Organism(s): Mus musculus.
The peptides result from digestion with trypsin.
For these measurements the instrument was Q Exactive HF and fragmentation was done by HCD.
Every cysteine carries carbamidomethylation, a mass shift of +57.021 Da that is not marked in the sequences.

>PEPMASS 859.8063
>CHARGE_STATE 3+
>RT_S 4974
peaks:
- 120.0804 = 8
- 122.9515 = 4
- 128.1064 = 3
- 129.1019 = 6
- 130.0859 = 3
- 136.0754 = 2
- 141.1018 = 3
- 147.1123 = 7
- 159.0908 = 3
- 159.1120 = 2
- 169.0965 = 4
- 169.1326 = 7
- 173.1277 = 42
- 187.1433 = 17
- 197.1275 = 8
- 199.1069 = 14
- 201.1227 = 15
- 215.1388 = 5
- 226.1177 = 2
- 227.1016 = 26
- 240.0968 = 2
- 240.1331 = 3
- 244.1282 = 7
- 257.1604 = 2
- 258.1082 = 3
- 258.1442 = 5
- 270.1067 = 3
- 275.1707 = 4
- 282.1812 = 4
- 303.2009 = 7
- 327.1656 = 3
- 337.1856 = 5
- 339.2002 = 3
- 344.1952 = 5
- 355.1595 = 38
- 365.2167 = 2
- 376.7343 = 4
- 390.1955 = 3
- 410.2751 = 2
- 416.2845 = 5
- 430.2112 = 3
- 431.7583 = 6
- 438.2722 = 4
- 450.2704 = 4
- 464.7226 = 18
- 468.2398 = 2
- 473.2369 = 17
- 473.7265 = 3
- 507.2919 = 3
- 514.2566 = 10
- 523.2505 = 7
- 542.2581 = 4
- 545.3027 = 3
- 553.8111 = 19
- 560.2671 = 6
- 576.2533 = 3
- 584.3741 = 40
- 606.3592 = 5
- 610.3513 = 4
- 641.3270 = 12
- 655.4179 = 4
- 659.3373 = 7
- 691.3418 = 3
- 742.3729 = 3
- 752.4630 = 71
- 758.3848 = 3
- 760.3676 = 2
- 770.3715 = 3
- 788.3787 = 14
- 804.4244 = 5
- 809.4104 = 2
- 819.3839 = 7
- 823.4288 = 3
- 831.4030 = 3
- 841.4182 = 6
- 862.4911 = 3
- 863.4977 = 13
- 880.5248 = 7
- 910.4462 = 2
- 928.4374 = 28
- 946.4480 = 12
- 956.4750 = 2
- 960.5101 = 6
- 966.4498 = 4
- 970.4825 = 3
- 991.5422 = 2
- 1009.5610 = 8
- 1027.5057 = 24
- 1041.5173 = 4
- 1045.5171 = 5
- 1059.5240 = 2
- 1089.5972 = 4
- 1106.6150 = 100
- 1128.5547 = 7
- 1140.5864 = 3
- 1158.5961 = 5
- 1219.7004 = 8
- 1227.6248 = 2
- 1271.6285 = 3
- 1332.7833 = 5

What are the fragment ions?
147.11,y1 +K
303.20,y3 +GV
416.28,y4 +L
584.37,y6 +PA
752.46,y8 +PA
376.73,y8 2+
880.52,y9 +Q
1009.56,y10 +E
1106.62,y11 +P
553.81,y11 2+
1219.70,y12 +L
610.35,y12 2+
1332.78,y13 +L
201.12,b2 +TV
1059.52,b10
129.10,y1-H2O
130.09,y1-NH3
863.50,y9-NH3
1089.60,y11-NH3
545.30,y11-NH3 2+
742.37,b7-H2O
970.48,b9-H2O
1041.52,b10-H2O
1128.55,b11-H2O
1227.62,b12-H2O
173.13,a2
141.10,internal PA-CO
169.10,internal PA
169.13,internal VP-CO
197.13,internal VP
199.11,internal PE-CO
226.12,internal QP
227.10,internal PE
240.10,internal EQ-H2O
240.13,internal APA
258.11,internal EQ
258.14,internal ASV
282.18,internal PAL
337.19,internal PAPA
339.20,internal PALG
344.20,internal PVF
355.16,internal PEQ
438.27,internal PALGV
450.27,internal PAPAL
468.24,internal LPEQ
473.24,internal PVFE
507.29,internal PAPALG
523.25,internal PEQPA
560.27,internal PVFES
659.34,internal PVFESV
120.08,imm(F)

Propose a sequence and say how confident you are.
TVPVFESVEASVLLPEQPAPALGVK 0.99
Likely also present: TIFTGHTAVVEDVSWHLLHESLFGSVADDQK, 4+, precursor 860.43. Ions: b2 215.14, y2 275.17, y3 390.20, b7 758.38, y8 819.38, y9 966.45, b12 1271.63